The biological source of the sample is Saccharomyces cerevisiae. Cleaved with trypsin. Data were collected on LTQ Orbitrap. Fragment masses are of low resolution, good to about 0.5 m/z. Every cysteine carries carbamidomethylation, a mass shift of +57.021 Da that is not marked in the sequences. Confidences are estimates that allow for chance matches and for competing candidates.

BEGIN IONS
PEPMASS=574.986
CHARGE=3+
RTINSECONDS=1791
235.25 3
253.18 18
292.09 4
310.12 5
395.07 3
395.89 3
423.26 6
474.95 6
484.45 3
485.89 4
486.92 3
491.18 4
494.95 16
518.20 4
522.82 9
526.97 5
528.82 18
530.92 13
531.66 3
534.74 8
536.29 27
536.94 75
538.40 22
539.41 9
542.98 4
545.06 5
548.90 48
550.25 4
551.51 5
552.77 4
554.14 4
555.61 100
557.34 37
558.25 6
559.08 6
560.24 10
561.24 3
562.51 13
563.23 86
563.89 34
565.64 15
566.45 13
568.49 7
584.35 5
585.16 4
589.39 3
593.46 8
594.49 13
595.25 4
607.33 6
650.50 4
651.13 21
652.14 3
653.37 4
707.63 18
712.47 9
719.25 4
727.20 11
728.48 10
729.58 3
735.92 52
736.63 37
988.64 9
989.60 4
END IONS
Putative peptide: DHGLLAKPTHDHIIR, 99%
Formula: C76H123N25O21
Theoretical neutral mass: 1721.9325 Da
Explained intensity: 36%
Cleavages seen: 8 of 14
Protein: Ornithine aminotransferase (CAR2, P07991)
Protein positions: 384-398
Neutral mass: 1721.936 Da
Peak identities: 253.18 [b2]; 310.12 [b3]; 423.26 [b4]; 494.95 [y8²⁺]; 536.29 [b5]; 536.94 [y14³⁺]; 538.40 [y4]; 539.41 [y4 13C]; 559.08 [y9²⁺]; 589.39 [b6-H2O]; 593.46 [b11²⁺]; 594.49 [y10²⁺]; 607.33 [b6]; 651.13 [y11²⁺]; 707.63 [y12²⁺]; 727.20 [y13-H2O²⁺]; 735.92 [y13²⁺]; 988.64 [y8]; 989.60 [y8 13C]